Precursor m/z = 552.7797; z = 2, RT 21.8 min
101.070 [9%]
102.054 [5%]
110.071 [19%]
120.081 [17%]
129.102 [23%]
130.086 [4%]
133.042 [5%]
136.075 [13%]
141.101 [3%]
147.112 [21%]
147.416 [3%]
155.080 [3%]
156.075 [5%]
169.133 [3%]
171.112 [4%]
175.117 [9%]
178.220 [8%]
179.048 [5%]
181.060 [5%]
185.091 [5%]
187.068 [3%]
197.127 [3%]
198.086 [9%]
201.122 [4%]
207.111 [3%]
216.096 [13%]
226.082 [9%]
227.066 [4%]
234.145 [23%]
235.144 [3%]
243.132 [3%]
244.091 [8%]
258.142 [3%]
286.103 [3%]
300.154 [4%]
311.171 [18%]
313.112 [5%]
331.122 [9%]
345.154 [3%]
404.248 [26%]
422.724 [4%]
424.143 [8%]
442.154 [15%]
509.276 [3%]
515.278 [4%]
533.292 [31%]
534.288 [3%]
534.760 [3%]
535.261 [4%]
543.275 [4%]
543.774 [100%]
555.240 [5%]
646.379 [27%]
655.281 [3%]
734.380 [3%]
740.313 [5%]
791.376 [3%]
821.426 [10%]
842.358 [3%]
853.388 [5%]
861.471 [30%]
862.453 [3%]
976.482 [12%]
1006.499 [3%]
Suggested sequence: QDSQLEGLSK - near certain, 99%
Chemical formula: C45H77N13O19
Monoisotopic mass: 1103.5459 Da
Precursor error: -0.9 ppm
Share of listed intensity explained: 69%
Neutral mass: 1103.545 Da
Specificity: one end was not made by the enzyme
Residues whose order the peaks leave open: G7-L8
Annotation:
mz,ion
147.112,y1
234.145,y2
404.248,y4
533.292,y5
646.379,y6
861.471,y8
976.482,y9
244.091,b2
331.122,b3
129.102,y1-H2O
130.086,y1-NH3
515.278,y5-H2O
258.142,y5-H2O++
422.724,y8-NH3++
226.082,b2-H2O
227.066,b2-NH3
313.112,b3-H2O
442.154,b4-NH3
555.240,b5-NH3
740.313,b7-H2O
853.388,b8-H2O
101.070,a1
216.096,a2
543.774,p-H2O++
171.112,int GL
187.068,int EG
201.122,int LS
243.132,int LE
300.154,int LEG
102.054,imm E
235.144,y2 M+1
534.288,y5 M+1

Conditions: Experimental condition: run type: standard; material: synthetic tryptic peptide pool. Acquisition: HCD on Orbitrap Fusion ETD. No biological sample was used; the peptides were synthesised.